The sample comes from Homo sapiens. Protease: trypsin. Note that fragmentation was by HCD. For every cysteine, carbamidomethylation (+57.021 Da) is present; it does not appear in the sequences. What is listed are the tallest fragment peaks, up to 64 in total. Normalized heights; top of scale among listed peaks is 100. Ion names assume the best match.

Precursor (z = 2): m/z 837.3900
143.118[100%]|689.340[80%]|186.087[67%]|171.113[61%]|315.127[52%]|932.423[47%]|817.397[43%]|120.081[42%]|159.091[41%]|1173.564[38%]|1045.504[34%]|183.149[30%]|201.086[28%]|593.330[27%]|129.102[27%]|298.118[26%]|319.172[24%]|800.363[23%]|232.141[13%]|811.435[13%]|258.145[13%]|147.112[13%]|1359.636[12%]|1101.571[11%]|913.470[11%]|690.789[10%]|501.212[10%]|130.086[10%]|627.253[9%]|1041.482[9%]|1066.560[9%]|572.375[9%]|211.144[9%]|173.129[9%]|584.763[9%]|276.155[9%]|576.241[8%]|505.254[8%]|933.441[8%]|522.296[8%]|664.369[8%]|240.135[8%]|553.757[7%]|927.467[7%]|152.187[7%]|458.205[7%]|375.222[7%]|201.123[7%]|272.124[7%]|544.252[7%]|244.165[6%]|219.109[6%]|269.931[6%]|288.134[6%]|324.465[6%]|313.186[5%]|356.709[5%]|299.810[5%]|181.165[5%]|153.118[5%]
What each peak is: 232.141 -> y2+, 319.172 -> y3+, 505.254 -> y4+, 689.340 -> y6+, 817.397 -> y7+, 932.423 -> y8+, 1045.504 -> y9+, 1173.564 -> y10+, 1359.636 -> y11+, 186.087 -> b2+, 315.127 -> b3+, 501.212 -> b4+, 800.363 -> y7-NH3+, 458.205 -> y8-NH3++, 201.086 -> int AE, 159.091 -> imm W
Top hit: [Carbamyl]-AAEWQLDQPSWSGR
Confidence: 0.99
Monoisotopic mass: 1672.7594 Da
Explained intensity: 46%
Source protein: Adaptin ear-binding coat-associated protein 2 (NECAP2, Q9NVZ3)
Position in protein: 32-45